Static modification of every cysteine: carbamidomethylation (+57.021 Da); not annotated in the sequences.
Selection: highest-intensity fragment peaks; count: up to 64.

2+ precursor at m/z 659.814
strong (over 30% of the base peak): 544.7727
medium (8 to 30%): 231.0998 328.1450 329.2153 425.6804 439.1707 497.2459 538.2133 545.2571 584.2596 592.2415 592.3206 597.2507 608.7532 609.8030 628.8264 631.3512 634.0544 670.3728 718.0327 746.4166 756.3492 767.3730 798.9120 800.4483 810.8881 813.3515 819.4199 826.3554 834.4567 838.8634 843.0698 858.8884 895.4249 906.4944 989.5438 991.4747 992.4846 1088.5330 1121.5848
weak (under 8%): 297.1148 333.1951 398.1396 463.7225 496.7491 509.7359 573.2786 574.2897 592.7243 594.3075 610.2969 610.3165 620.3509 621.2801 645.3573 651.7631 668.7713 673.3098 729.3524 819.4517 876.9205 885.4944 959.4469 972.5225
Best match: TEPPNWNFWK
Probability: 90%
Mods: none
Explained intensity: 27%
Backbone bonds with an ion: 4 of 9
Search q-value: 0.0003
Measured neutral mass: 1317.613 Da
Peak annotations: {"231.0998": "b2", "328.1450": "b3", "333.1951": "y2", "544.7727": "y8++", "594.3075": "y4", "756.3492": "int(PPNWNF)", "991.4747": "y7", "1088.5330": "y8"}

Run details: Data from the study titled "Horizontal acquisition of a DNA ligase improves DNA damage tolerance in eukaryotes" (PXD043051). The sample originates from Adineta vaga. The protease here was trypsin. These spectra were measured on timsTOF Pro.